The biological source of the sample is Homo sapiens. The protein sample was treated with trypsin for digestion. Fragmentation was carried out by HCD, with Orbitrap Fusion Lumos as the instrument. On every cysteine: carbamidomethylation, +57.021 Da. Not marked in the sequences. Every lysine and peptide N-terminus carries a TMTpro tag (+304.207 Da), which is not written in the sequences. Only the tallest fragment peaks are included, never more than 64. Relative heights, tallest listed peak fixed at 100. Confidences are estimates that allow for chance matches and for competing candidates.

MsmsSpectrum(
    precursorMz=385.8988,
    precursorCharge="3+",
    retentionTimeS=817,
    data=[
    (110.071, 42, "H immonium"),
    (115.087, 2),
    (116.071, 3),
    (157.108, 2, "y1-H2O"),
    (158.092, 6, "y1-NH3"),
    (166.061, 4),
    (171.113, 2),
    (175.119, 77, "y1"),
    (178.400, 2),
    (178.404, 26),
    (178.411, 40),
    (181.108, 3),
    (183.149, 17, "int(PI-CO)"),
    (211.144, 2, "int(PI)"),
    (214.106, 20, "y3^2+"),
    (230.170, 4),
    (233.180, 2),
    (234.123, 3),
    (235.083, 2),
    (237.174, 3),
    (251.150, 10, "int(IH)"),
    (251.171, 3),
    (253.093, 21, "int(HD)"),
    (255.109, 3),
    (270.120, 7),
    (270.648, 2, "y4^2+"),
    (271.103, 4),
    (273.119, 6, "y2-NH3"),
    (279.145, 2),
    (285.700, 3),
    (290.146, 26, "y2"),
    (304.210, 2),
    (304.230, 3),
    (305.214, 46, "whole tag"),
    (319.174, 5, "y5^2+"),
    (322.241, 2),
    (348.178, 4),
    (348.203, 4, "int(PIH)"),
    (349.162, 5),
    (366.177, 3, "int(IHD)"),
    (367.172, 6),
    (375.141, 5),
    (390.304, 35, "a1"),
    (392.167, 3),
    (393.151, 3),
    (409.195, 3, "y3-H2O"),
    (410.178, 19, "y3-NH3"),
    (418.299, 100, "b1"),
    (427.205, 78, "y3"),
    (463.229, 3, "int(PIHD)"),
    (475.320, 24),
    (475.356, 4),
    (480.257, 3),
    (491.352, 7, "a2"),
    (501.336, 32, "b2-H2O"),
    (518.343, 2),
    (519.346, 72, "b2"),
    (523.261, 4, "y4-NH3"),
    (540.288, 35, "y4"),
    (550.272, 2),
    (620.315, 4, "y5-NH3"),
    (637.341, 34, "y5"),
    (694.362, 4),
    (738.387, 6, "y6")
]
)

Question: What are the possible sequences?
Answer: LTPIHDR
Chance of being right: 0.99

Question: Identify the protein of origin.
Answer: Proteasome subunit beta type-6 (PSMB6, P28072), residues 68 to 74.

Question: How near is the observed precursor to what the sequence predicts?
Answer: Referenced to the computed m/z of 385.8984, the error is +1.1 ppm.